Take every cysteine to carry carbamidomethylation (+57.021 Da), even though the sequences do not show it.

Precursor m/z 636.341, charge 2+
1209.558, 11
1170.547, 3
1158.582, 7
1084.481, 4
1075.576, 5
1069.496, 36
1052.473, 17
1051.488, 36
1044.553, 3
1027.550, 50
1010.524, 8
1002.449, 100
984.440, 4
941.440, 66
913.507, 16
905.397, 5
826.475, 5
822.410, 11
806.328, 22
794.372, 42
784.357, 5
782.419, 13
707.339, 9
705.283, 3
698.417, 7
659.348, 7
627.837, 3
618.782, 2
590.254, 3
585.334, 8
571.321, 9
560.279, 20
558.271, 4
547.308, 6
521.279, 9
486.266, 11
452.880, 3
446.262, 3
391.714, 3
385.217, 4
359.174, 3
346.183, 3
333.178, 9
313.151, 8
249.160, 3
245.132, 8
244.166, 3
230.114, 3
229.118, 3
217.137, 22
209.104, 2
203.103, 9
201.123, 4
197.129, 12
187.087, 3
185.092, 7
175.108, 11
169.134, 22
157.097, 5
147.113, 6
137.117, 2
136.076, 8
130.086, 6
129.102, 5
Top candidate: LMNSQLVTTEK[+8.0142] (confidence 99%)
PTMs: a heavy SILAC label on K11
Chemical formula: C47[13C]6H94N12[15N]2O19S
Backbone bonds with an ion: 8 of 10
Source protein: Beta-galactoside alpha-2,6-sialyltransferase 1 (ST6GAL1, P15907)
Residues: 231-241
Protein's organism: Homo sapiens
Measured neutral mass: 1270.667 Da
Assignments: 137.117 [y1-H2O], 217.137 [a2], 245.132 [b2], 359.174 [b3], 385.217 [y3], 486.266 [y4], 585.334 [y5], 698.417 [y6], 826.475 [y7], 913.507 [y8], 1010.524 [y9-NH3], 1027.550 [y9], 1158.582 [y10]

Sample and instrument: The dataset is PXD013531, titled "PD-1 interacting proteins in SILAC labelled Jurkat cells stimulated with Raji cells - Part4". The sample originates from Homo sapiens. Conditions of this sample: strain: Jurkat T cells with heavy-labelled Raji B cells; material: PD-1-OST affinity-purified complexes from cell lysate; extract: Strep-Tactin affinity purification. Peptides were produced with trypsin as the protease. The instrument used was Orbitrap Fusion Lumos. The peak lists were processed by MaxQuant, which moves fragments of known charge to their 1+ m/z.